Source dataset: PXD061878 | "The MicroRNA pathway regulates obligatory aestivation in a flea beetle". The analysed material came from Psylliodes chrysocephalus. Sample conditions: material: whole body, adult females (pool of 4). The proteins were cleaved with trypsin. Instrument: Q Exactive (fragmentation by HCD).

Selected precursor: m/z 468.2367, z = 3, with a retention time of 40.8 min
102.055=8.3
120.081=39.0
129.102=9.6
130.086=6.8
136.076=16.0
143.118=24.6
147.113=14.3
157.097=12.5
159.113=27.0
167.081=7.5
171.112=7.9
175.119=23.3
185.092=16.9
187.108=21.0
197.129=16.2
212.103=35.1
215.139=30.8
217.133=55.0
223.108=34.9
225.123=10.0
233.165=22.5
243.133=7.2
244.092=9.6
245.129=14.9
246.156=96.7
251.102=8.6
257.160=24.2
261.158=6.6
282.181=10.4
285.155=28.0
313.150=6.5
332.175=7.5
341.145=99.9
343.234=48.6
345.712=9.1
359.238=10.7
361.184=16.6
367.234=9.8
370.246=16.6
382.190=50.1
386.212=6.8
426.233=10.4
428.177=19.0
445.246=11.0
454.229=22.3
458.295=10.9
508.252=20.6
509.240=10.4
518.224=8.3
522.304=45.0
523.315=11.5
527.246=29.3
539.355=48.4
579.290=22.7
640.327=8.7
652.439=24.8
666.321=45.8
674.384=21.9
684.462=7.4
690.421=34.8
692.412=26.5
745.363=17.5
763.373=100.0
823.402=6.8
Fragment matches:
175.119 → y1
246.156 → y2
361.184 → y3
508.252 → y4
579.290 → y5
666.321 → y6
763.373 → y7
382.190 → y7 2+
187.108 → b2
527.246 → b5
640.327 → b6
745.363 → y7-H2O
509.240 → b5-H2O
159.113 → a2
341.145 → internal PNE
428.177 → internal SPNE
454.229 → internal PNEI
518.224 → internal PSAFD
102.055 → E immonium
120.081 → F immonium
Sequence: VSPNEIPSAFDAR - 0.99
Modifications: none; Calculated monoisotopic mass: 1401.6888 Da; Protein match: Uncharacterized protein (PSYICH_LOCUS10974, A0A9P0CYT5); Residues: 69-81; Taxon: Psylliodes chrysocephalus; Observed mass: 1401.688 Da; Residues the ladder does not order: V1-S2, P3-E5